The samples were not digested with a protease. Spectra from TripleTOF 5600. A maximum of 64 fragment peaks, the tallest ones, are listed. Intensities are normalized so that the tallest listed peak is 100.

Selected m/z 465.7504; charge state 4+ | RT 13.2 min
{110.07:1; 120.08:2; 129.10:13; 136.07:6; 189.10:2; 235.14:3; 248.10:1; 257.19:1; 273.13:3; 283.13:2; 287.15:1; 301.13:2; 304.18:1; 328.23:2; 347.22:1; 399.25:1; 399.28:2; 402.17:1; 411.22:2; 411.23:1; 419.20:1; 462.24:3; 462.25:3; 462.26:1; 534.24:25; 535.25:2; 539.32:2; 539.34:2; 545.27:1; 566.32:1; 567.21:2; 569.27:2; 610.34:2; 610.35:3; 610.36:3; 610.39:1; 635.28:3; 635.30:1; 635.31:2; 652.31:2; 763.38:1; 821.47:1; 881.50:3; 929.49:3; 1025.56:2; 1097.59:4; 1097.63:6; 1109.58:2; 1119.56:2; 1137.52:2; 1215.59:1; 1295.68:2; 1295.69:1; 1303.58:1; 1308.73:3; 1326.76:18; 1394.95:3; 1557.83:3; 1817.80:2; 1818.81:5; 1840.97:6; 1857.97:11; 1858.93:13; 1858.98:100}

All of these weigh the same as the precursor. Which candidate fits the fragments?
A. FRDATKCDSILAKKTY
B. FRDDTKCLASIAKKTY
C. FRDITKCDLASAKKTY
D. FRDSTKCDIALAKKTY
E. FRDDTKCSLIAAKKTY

B - FRDDTKCLASIAKKTY. b and y ions with a match: 8 for A, 14 for B, 7 for C, 8 for D and 11 for E.

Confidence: 99%
Peak identities: 283.13 is y(2), 411.22 is y(3), 539.32 is y(4), 610.35 is y(5), 881.50 is y(8), 1097.59 is y(10), 1326.76 is y(12), 304.18 is b(2), 419.20 is b(3), 534.24 is b(4), 635.28 is b(5), 763.38 is b(6), 1137.52 is b(10), 569.27 is b(10) 2+, 1308.73 is y(12)-H2O, 287.15 is b(2)-NH3, 402.17 is b(3)-NH3, 1119.56 is b(10)-H2O, 652.31 is b(12)-H2O 2+, 328.23 is internal-AKK, 120.08 is imm. F, 136.07 is imm. Y, 535.25 is b(4) iso1